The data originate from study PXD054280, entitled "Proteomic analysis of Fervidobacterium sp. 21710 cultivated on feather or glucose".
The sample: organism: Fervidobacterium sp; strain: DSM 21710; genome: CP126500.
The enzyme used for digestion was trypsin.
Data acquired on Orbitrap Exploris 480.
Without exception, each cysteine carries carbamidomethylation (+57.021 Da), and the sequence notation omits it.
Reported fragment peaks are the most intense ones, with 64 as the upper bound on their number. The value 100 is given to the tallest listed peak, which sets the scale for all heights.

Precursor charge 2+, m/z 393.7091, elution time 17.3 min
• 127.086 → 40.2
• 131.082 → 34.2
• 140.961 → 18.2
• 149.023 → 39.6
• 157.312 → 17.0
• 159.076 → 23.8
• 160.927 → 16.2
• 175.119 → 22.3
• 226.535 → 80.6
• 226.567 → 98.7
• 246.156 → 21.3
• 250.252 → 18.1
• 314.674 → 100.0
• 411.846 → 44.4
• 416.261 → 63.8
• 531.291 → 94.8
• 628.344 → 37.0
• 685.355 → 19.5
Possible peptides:
* TGPDGIAR: secure, 99%
Chemical formula: C32H55N11O12
Precursor mass error: +0.6 ppm
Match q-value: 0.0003
Interpreted peaks: [(131.08, "a2"), (159.08, "b2"), (175.12, "y1"), (246.16, "y2"), (314.67, "y6++"), (416.26, "y4"), (531.29, "y5"), (628.34, "y6"), (685.36, "y7")]